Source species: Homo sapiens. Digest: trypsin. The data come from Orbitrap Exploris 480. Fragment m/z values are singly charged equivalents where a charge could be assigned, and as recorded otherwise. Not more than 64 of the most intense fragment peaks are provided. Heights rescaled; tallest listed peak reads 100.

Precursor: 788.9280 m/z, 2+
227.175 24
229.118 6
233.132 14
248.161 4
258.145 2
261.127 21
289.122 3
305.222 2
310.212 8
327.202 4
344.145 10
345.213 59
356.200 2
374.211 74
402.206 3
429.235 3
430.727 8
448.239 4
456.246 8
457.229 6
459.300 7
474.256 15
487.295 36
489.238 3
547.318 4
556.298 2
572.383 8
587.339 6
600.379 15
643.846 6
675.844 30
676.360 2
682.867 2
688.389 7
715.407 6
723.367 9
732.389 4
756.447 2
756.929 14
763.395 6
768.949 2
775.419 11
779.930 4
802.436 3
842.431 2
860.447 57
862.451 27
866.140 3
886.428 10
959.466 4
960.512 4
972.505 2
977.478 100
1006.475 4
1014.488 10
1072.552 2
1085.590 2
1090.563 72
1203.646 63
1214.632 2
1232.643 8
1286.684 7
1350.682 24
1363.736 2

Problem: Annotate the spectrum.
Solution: 248.16 = y2, 345.21 = y3, 474.26 = y4, 587.34 = y5, 688.39 = y6, 775.42 = y7, 862.45 = y8, 977.48 = y9, 489.24 = y9^2, 1090.56 = y10, 1203.65 = y11, 1350.68 = y12, 675.84 = y12^2, 732.39 = y13^2, 227.18 = b2, 374.21 = b3, 487.30 = b4, 600.38 = b5, 715.41 = b6, 802.44 = b7, 1232.64 = b11, 327.20 = y3-18, 456.25 = y4-18, 457.23 = y4-17, 959.47 = y9-18, 1072.55 = y10-18, 1286.68 = y12-64, 643.85 = y12-64^2, 310.21 = b3-64, 356.20 = b3-18, 972.51 = b9-18, 1085.59 = b10-18, 1214.63 = b11-18, 459.30 = a4, 572.38 = a5, 756.93 = precursor-64^2, 779.93 = precursor-18^2, 229.12 = int(ID), 233.13 = int(LM(+15.99)-28), 261.13 = int(LM(+15.99)), 429.24 = int(LIDS)

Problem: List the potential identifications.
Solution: LLM(+15.99)LIDSSTLEPTK
How sure: 99%

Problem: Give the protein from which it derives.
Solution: Serine-protein kinase ATM (ATM, Q13315), residues 927 to 940.

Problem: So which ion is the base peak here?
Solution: At m/z 977.478 the ion is y9, which denotes the last 9 residues (DSSTLEPTK), charge 1+.

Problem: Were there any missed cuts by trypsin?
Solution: No.

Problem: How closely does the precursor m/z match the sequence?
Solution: The calculated value is m/z 788.9288, and the resulting error is -1.0 ppm.